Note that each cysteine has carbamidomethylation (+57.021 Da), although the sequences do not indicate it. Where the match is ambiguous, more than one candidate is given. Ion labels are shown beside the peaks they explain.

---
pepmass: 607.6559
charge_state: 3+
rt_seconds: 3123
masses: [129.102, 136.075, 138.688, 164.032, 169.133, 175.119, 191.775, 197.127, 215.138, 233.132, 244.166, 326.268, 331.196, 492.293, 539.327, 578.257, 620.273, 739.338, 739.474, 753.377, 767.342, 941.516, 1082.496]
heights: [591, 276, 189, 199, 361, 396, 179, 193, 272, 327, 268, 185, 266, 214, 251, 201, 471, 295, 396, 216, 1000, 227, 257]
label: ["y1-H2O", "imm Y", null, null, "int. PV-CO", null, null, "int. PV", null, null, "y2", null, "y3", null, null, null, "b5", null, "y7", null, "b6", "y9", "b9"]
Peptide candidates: {"RYENGFISDPVVLSPK": "90%"}
Modified residues: none
Monoisotopic mass: 1819.9468 Da
Matched intensity: 60%
Backbone bonds with an ion: 6 of 15
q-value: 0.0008

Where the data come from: Species of origin: Aspergillus brasiliensis CBS 101740. Proteins briefly migrated in SDS-PAGE, excised as a single band, cysteines alkylated, trypsin digested; label-free LC-MS/MS on a Q Exactive HF. Sample details: strain: CBS 101740; material: conidia; treatment: untreated control; dose: 0 J/cm2. The protease here was trypsin. Which instrument? Q Exactive HF.